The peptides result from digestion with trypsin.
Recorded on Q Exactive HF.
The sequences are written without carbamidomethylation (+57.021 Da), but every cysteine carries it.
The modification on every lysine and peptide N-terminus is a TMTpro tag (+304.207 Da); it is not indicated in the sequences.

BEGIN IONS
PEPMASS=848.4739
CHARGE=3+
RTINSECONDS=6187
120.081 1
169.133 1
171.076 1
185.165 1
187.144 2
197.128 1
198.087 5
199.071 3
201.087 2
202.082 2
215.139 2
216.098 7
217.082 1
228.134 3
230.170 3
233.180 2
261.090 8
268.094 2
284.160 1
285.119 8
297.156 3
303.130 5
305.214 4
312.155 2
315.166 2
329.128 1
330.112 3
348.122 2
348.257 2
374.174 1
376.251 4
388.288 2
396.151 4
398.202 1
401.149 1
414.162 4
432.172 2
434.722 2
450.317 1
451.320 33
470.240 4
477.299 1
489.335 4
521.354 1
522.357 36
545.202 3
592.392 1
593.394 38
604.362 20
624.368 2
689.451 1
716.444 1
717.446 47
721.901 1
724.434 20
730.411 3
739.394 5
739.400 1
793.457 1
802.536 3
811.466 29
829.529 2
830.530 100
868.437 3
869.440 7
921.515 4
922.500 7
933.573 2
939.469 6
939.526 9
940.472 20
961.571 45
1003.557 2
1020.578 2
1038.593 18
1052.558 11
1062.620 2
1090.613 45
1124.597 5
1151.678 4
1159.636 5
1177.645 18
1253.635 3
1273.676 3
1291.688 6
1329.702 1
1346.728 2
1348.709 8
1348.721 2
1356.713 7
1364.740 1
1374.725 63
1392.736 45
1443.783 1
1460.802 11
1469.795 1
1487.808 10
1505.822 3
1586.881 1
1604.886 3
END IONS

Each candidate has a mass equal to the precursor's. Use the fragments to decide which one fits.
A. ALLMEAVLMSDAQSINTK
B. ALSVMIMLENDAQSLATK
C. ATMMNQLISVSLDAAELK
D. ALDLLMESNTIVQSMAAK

Choose D, ALDLLMESNTIVQSMAAK.

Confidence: secure
Peaks accounted for: int. TI-CO at 187.14; int. TI-H2O at 197.13; int. NT-H2O at 198.09; int. ES-H2O at 199.07; int. SN at 202.08; int. TI at 215.14; int. NT at 216.10; int. ES at 217.08; int. VQ at 228.13; int. ME at 261.09; int. SNT-H2O at 285.12; int. VQS-H2O at 297.16; int. SNT at 303.13; whole tag at 305.21; int. VQS at 315.17; int. MES-H2O at 330.11; int. MES at 348.12; a1 at 348.26; int. LME at 374.17; b1 at 376.25; int. ESNT at 432.17; y1 at 451.32; b2 at 489.34; y2 at 522.36; y3 at 593.39; b3 at 604.36; a4 at 689.45; b4 at 717.45; y4 at 724.43; y5-H2O at 793.46; a5 at 802.54; y5 at 811.47; b5 at 830.53; y6-H2O at 921.52; y6-NH3 at 922.50; a6 at 933.57; y6 at 939.53; b6 at 961.57; y7-H2O at 1020.58; y7 at 1038.59; a7 at 1062.62; b7 at 1090.61; y8 at 1151.68; b8-H2O at 1159.64; b8 at 1177.65; b9-H2O at 1273.68; b9 at 1291.69; a10 at 1364.74; b10-H2O at 1374.73; b10 at 1392.74; b11-H2O at 1487.81; b11 at 1505.82; b12-H2O at 1586.88; b12 at 1604.89